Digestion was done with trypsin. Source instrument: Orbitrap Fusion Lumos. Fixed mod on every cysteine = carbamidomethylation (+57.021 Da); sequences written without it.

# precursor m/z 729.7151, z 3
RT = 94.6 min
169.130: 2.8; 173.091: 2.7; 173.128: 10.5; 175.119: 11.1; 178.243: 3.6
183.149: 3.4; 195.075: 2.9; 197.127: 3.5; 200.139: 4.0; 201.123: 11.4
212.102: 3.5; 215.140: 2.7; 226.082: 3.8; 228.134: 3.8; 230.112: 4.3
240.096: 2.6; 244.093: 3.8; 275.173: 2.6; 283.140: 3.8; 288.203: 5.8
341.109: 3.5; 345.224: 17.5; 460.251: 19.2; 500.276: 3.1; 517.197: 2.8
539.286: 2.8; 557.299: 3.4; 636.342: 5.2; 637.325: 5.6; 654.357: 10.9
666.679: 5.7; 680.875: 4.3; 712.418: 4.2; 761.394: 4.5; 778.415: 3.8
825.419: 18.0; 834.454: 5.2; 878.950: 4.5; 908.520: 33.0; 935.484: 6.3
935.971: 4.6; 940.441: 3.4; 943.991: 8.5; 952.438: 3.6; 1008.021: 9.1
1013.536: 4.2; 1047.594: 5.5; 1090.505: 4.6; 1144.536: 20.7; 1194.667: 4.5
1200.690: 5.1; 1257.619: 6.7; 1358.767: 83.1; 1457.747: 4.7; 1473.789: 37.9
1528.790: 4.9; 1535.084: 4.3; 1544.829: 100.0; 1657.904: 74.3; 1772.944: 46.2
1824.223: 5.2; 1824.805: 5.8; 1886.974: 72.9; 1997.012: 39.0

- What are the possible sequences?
  ANQTDIADFFRPVNPVNIR
Est. probability: 0.95

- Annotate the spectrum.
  {"1544.829": "y_13", "1358.767": "y_11", "1657.904": "y_14", "1772.944": "y_15", "1473.789": "y_12", "908.520": "y_8", "175.119": "y_1", "288.203": "y_2", "1047.594": "y_9-NH3", "1194.667": "y_10-NH3", "230.112": "QT internal", "712.418": "y_6", "200.139": "NI-CO internal", "228.134": "NI internal", "212.102": "NP internal", "197.127": "PV internal"}

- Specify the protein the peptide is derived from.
  RRM domain-containing protein (g.11027, A0A1B6FEI8, Cuerna arida), residues 299 to 317.